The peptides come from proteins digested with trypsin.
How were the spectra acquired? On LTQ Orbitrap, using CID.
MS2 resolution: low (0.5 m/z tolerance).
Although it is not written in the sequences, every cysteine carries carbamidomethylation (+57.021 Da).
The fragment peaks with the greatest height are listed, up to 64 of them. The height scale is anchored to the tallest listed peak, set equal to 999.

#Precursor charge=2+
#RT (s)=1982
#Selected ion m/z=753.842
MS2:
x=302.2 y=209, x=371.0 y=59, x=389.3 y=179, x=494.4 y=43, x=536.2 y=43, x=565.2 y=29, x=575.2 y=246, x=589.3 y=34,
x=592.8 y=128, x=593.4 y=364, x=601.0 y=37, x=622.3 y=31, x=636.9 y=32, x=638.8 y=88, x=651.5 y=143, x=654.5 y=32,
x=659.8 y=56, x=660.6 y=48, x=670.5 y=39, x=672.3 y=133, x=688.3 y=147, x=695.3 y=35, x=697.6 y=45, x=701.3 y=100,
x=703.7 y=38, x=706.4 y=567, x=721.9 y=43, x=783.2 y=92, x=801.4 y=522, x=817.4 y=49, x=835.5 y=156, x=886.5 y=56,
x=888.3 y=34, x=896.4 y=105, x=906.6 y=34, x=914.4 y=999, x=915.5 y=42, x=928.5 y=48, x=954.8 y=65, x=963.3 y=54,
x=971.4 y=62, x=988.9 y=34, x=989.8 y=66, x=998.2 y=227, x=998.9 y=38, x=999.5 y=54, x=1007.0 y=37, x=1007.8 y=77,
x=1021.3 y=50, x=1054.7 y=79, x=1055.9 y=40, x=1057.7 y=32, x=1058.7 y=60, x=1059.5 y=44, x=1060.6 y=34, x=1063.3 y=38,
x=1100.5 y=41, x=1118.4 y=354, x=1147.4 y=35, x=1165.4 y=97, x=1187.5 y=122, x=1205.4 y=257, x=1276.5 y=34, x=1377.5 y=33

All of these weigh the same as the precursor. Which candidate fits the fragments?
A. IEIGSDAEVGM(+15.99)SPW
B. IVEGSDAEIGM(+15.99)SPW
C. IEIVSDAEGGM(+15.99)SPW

B, namely IVEGSDAEIGM(+15.99)SPW. Totals of matched b and y ions: 9 for A, 16 for B and 8 for C.

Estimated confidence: 99%
Identified fragments:
y2	302.2
y3	389.3
y4	536.2
y5-H2O	575.2
y5	593.4
b7-H2O	654.5
b7	672.3
y6-H2O	688.3
y6	706.4
b8-H2O	783.2
b8	801.4
y7-H2O	817.4
y7	835.5
a9	886.5
y8-H2O	888.3
b9-H2O	896.4
b9	914.4
b9 13C	915.5
b10	971.4
y9	1021.3
b11-H2O	1100.5
b11	1118.4
y11-H2O	1147.4
y11	1165.4
b12-H2O	1187.5
b12	1205.4
y12-H2O	1276.5